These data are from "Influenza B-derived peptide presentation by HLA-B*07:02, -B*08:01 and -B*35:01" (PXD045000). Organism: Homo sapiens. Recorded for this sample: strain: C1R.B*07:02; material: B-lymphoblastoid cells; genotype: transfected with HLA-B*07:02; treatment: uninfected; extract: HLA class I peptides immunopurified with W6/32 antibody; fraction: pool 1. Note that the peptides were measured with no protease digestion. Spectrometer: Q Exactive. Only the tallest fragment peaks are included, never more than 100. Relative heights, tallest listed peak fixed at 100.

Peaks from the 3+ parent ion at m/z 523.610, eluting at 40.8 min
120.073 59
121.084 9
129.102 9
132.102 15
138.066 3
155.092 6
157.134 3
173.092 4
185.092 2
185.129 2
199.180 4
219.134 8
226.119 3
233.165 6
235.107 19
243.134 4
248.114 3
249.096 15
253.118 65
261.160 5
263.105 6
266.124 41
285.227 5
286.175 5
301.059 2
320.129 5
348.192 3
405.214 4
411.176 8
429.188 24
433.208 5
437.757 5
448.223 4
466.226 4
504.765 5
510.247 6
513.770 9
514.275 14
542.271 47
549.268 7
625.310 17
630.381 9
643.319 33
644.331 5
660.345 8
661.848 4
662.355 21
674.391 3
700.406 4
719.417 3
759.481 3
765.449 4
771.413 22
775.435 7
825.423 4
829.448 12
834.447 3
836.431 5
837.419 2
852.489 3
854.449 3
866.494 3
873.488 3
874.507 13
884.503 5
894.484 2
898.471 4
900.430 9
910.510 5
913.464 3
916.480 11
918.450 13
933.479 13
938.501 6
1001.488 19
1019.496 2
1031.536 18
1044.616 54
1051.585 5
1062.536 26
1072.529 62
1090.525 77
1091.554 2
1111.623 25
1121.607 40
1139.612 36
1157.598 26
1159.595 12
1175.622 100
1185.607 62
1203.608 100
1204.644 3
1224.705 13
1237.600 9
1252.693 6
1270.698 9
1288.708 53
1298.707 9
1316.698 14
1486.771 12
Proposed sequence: HQYITKM[Oxidation]TAIIFS, 99%
Mods: oxidation on M7; Molecular formula: C72H113N17O20S; Theoretical neutral mass: 1567.8069 Da; Intensity explained: 62%; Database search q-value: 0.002; Observed mass: 1567.808 Da
Identified fragments:
1175.622	a10
1203.608	b10
1090.525	b9
253.118	y2
1072.529	b9-H2O
1185.607	b10-H2O
1288.708	a11
542.271	b4
266.124	b2
1139.612	b10-CH4SO
643.319	b5
1062.536	a9
429.188	b3
771.413	b6
1001.488	b8-H2O
235.107	y2-H2O
625.310	b5-H2O
249.096	b2-NH3
514.275	y9 2+
1316.698	b11
918.450	b7
900.430	b7-H2O
411.176	b3-H2O
233.165	internal IF-CO
510.247	b8 2+
286.175	internal TAI
433.208	internal M[Oxidation]TAI
320.129	internal M[Oxidation]TA
261.160	internal IF
173.092	internal TA
405.214	internal QYI
448.223	internal KM[Oxidation]TA
157.134	internal AI-CO
248.114	b2-H2O
348.192	y3-H2O
854.449	b7-CH4SO
185.129	internal AI
1019.496	b8